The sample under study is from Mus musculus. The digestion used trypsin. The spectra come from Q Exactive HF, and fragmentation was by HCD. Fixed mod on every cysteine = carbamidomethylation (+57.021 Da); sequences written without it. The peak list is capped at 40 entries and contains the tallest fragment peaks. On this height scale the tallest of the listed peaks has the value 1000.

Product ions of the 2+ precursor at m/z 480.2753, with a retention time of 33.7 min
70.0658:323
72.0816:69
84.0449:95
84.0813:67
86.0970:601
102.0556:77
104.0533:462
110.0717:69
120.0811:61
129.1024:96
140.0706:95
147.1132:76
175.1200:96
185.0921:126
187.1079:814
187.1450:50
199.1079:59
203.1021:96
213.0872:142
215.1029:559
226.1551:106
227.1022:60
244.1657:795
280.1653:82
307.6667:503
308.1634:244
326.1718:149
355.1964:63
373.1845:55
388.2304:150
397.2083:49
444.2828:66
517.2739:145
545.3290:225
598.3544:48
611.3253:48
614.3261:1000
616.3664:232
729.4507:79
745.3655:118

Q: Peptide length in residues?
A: Residues: 9.

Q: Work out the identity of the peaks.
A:
imm. P: 70.0658
imm. E-H2O: 84.0449
imm. K-NH3: 84.0813
imm. L/I: 86.0970
a1: 102.0556
y1-H2O: 129.1024
y1: 147.1132
a2: 203.1021
b2-H2O: 213.0872
y2-H2O: 226.1551
y2: 244.1657
b3-H2O: 326.1718
b4-H2O: 397.2083
y4: 444.2828
y5: 545.3290
y6-H2O: 598.3544
y6: 616.3664
y7: 729.4507

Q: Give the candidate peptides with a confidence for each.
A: ETLATSIPK 0.99
Probably mixed in: DVMPEVNR (2+, m/z 480.23): y1 175.1200, b2 215.1029, y3 388.2304, y4 517.2739, y5 614.3261, y6 745.3655